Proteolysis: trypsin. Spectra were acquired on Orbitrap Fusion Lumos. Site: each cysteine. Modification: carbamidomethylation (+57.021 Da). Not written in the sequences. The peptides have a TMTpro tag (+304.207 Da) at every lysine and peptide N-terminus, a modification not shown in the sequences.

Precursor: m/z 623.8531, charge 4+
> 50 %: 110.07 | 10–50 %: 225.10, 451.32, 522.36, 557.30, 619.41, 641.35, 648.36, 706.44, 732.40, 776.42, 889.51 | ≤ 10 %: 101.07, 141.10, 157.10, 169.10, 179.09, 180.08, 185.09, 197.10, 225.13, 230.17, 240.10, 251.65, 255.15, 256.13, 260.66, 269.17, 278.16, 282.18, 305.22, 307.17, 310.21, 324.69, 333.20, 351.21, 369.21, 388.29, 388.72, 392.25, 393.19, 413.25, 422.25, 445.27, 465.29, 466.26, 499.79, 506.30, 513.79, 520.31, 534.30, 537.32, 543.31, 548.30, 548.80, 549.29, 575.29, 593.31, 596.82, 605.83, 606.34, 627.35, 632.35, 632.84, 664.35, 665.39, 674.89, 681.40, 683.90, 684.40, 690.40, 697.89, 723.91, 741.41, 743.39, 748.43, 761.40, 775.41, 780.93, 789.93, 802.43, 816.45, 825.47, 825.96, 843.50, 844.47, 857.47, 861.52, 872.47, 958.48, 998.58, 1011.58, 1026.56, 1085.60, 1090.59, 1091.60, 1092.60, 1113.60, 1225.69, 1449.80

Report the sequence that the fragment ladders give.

A neutral mass of 2491.383 Da follows from the precursor at m/z 623.8531 with charge 4+.

y ladder as read from the C-terminus, with water plus a proton (19.018) as the base:
y1 451.32: +432.30 = K(+304.21)
y2 522.36: +71.04 = A
y3 619.41: +97.05 = P
y4 706.44: +87.03 = S
y5 843.50: +137.06 = H
y7 1011.58: +168.08 = maybe A + P; order not shown
Spacing between the final y ion and MH+: 1480.81 = a gap, not read here

Beginning at a proton (1.007), read the b ions from the N-terminus:
b1 392.25: +391.24 = S with the terminal +304.21
b2 520.31: +128.06 = Q
b3 648.36: +128.05 = Q
b4 776.42: +128.06 = Q
b5 889.51: +113.09 = L/I
b6 1026.56: +137.05 = H
b7 1113.60: +87.04 = S

Across the two ladders, b 1113.60 to the complement of y 1011.58: 368.22 = a gap, not read here

Putting the steps together: SQQQLHS<368.22><168.08>HSPAK. This is not a full sequence. L stands for leucine or isoleucine, which have the same mass.

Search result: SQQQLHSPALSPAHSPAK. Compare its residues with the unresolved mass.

368.22: PALS, 368.206 by calculation
168.08: PA, 168.090 by calculation
Whole peptide: calculated 2491.379 Da, measured 2491.383.

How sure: 99%
Labelled peaks: Q immonium (101.07); H immonium (110.07); PA-CO internal (141.10); SP-CO internal (157.10); PA internal (169.10); SP internal (185.09); HS-CO internal (197.10); HS internal (225.10); SPA internal (256.13); PAL internal (282.18); whole tag (305.22); y3^2 (310.21); SPAL internal (369.21); b1 (392.25); HSPA internal (393.19); y5-H2O^2 (413.25); y5^2 (422.25); y1 (451.32); y7^2 (506.30); b6^2 (513.79); b2 (520.31); y2 (522.36); b7-H2O^2 (548.30); b7-NH3^2 (548.80); b7^2 (557.30); b8-H2O^2 (596.82); b8^2 (605.83); y3 (619.41); b9-H2O^2 (632.35); b9-NH3^2 (632.84); b9^2 (641.35); b3 (648.36); y11-H2O^2 (681.40); y11^2 (690.40); b10^2 (697.89); y4 (706.44); b11-H2O^2 (732.40); b11^2 (741.41); a4 (748.43); b4 (776.42); b12-H2O^2 (780.93); b12^2 (789.93); b13-H2O^2 (816.45); b13^2 (825.47); y5 (843.50); a5 (861.52); b5-NH3 (872.47); b5 (889.51); y7 (1011.58); b6 (1026.56); b7 (1113.60); y12-NH3 (1449.80)